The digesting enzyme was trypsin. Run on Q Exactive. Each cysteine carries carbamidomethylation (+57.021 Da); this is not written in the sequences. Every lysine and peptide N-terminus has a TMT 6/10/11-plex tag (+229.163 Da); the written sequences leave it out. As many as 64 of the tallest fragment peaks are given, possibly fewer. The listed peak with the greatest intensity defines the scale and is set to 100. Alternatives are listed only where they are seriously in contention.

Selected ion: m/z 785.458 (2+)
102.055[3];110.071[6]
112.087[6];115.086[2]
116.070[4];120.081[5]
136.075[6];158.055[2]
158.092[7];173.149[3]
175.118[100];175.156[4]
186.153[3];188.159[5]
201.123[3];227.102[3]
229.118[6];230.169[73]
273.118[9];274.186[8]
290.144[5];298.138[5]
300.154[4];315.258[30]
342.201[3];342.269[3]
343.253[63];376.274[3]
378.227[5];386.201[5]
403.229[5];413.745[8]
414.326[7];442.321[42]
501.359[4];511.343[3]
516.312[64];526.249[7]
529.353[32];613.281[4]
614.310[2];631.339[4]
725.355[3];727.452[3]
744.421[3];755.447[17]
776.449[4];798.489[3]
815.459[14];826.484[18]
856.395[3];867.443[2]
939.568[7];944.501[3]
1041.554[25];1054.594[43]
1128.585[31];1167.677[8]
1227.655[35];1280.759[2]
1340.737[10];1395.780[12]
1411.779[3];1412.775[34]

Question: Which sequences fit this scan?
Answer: LVSPEALDLLDR - 99%

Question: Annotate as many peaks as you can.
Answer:
175.12: y1 +R
290.14: y2 +D
403.23: y3 +L
516.31: y4 +L
631.34: y5 +D
744.42: y6 +L
815.46: y7 +A
944.50: y8 +E
1041.55: y9 +P
1128.59: y10 +S
1227.66: y11 +V
343.25: b1 +L
442.32: b2 +V
529.35: b3 +S
755.45: b5 +PE
826.48: b6 +A
939.57: b7 +L
1054.59: b8 +D
1167.68: b9 +L
1280.76: b10 +L
1395.78: b11 +D
158.09: y1-NH3
273.12: y2-NH3
386.20: y3-NH3
614.31: y5-NH3
511.34: b3-H2O
315.26: a1
414.33: a2
501.36: a3
727.45: a5
798.49: a6
776.45: p-H2O²⁺
201.12: int. LD-CO
227.10: int. PE
229.12: int. LD
298.14: int. PEA
300.15: int. ALD
342.20: int. LDL
526.25: int. PEALD
102.06: Imm-E
112.09: Imm-R-NH3
230.17: cleaved tag